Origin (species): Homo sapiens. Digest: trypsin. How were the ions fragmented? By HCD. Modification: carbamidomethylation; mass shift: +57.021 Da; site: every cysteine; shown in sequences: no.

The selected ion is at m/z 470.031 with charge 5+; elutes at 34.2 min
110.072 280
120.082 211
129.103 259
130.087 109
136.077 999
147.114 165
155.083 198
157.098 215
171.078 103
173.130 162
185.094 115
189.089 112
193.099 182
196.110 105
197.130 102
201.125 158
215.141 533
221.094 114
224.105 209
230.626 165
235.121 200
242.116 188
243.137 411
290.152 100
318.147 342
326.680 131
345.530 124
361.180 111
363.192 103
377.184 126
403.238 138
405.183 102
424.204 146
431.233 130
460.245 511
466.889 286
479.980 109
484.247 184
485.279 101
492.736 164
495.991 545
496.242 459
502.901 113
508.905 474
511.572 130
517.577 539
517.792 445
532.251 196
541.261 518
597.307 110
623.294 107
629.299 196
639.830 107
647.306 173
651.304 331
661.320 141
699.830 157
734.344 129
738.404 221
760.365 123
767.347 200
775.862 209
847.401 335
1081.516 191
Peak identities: y1 +K 147.114, y3 +SE 363.192, y4 +P 460.245, y4++ 230.626, y5 +H 597.307, y6 +Y 760.365, y7 +S 847.401, y7++ 424.204, y8++ +H 492.736, y9 +P 1081.516, y9++ 541.261, y9+++ 361.180, y11++ +GY 651.304, y12++ +P 699.830, y12+++ 466.889, b2 +IE 243.137, b5 +SPG 484.247, b6 +Y 647.306, y1-H2O 129.103, y1-NH3 130.087, y5-H2O++ 290.152, y9-H2O++ 532.251, y13-H2O++ 734.344, b6-H2O 629.299, a2 215.141, int PG 155.083, int SP-CO 157.098, int TS-H2O 171.078, int SP 185.094, int TS 189.089, int GY-CO 193.099, int GY 221.094, int SPG-H2O 224.105, int PH 235.121, int SPG 242.116, int PGY 318.147, int SPGY 405.183, int PGYL 431.233, imm. H 110.072, imm. Y 136.077
Proposed peptides:
1. IESPGYLTSPGYPHSYHPSEK (confidence 99%)
Mods: none
Monoisotopic mass: 2345.0964 Da
Bonds covered: 13 of 20
Source protein: Neuropilin-1 (NRP1, O14786)
Observed mass: 2345.119 Da
Stretches of unproven order: I1-E2, S3-G5, L7-S9, G11-Y12, S19-E20